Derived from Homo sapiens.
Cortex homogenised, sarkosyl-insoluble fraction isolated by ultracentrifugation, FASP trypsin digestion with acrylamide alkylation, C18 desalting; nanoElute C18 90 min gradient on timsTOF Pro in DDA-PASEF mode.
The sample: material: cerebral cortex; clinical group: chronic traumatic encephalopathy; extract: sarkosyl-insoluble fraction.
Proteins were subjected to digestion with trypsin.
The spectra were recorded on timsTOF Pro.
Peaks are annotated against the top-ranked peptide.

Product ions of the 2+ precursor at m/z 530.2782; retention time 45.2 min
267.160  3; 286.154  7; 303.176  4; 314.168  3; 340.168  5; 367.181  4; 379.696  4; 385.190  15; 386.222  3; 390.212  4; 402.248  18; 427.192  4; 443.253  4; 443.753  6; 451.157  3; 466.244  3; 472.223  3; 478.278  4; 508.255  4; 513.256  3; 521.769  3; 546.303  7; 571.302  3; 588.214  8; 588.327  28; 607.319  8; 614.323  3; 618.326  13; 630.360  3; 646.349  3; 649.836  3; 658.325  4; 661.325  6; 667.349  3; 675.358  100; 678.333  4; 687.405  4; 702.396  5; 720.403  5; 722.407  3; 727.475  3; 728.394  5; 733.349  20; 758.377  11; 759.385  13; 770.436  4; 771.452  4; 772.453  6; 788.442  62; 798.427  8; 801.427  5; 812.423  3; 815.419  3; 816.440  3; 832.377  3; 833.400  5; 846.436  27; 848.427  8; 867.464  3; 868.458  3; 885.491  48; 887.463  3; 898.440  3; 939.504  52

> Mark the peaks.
{"303.176": "y2", "402.248": "y3", "588.327": "y4", "675.358": "y5", "788.442": "y6", "885.491": "y7", "443.253": "y7^2+", "385.190": "b3", "472.223": "b4", "286.154": "y2-NH3", "571.302": "y4-NH3", "658.325": "y5-NH3", "770.436": "y6-H2O", "868.458": "y7-NH3", "367.181": "b3-H2O", "521.769": "precursor-NH3^2+"}

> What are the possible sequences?
- C(pam)PLSWVQR 0.99

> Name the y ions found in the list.
y2, y3, y4, y5, y6 and y7.